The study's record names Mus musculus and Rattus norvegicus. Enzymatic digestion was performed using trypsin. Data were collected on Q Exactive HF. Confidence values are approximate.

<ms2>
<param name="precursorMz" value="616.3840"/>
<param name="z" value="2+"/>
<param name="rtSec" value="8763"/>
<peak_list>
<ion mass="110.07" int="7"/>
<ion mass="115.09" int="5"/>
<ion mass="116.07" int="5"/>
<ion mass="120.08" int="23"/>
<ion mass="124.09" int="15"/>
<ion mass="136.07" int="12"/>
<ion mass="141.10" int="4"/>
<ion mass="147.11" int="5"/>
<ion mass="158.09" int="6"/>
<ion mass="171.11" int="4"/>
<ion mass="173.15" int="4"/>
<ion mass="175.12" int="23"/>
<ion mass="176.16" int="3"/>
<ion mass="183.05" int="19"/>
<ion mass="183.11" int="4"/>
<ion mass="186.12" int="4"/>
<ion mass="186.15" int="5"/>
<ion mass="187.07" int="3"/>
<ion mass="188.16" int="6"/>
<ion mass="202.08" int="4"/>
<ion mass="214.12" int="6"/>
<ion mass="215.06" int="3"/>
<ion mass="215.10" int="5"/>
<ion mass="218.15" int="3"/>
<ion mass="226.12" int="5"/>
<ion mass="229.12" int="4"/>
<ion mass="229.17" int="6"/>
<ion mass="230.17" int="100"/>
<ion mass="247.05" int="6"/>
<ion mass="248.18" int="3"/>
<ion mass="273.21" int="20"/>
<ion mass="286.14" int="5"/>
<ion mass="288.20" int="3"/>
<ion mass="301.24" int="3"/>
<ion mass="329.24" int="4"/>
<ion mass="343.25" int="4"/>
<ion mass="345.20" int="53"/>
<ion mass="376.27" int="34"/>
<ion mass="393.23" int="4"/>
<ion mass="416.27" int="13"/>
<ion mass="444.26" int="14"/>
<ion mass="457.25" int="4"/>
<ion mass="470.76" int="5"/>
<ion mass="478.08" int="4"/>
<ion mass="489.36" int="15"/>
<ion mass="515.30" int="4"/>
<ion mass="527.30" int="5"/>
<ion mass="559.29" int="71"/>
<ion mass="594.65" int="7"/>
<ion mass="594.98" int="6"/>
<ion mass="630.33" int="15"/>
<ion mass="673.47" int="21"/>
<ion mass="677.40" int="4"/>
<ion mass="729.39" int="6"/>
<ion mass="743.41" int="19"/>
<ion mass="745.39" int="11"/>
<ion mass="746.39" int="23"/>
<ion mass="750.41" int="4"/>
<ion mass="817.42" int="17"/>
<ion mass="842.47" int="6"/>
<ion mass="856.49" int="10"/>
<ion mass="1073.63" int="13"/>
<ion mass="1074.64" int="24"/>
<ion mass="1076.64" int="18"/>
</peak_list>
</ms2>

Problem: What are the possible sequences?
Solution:
* (+229.16)-DVDALLK(+229.16) [firm, 99%]

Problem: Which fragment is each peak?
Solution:
- 230.17: intact tag
- 559.29: b3
- 345.20: b1
- 376.27: y1
- 673.47: y4
- 743.41: b5
- 489.36: y2
- 630.33: b4
- 444.26: b2
- 416.27: a2
- 856.49: b6
- 286.14: internal VDA